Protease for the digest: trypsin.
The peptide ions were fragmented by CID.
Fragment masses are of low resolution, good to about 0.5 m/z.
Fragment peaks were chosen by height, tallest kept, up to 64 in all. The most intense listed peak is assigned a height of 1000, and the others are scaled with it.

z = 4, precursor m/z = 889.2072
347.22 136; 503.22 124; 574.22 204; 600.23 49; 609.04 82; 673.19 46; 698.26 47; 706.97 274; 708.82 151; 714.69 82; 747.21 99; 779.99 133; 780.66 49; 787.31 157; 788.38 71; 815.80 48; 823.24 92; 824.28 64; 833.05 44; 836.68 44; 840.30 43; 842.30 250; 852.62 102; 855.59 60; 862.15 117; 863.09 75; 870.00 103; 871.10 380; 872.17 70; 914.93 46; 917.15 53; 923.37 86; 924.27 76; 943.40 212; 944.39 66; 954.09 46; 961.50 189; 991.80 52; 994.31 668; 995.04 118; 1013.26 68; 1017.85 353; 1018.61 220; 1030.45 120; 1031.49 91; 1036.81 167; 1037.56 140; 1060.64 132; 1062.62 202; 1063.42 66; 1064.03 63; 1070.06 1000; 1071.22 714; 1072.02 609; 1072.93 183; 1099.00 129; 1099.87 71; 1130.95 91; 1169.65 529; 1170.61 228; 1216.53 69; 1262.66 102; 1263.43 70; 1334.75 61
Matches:
1) LGVHALSCHGWVLGEHGDSSVPVWSGVNVAGVSLK (90%)
Calculated monoisotopic mass: 3552.7936 Da; Error: +1.7 ppm; Bonds covered: 13 of 34; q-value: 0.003; Neutral mass: 3552.800 Da
Identified fragments:
y3 347.22
y5 503.22
y6 574.22
y7 673.19
y8 787.31
y10 943.40
y11 1030.45
y12 1216.53
b21^3+ 714.69
b22^3+ 747.21
b23^2+ 1169.65
b24^2+ 1262.66
b24^3+ 842.30
b25^3+ 871.10
b26^2+ 1334.75
b27^3+ 923.37
b29^3+ 994.31
b30^3+ 1017.85
b31^3+ 1036.81
b32^3+ 1070.06
b33^3+ 1099.00
y14^2+ or b14-H2O^2+ 706.97
y21^3+ or b21-H2O^3+ 708.82
b23^3+ or b15^2+ 779.99
y21^2+ or b21-H2O^2+ 1062.62
y8 13C 788.38
y10 13C 944.39
y11 13C 1031.49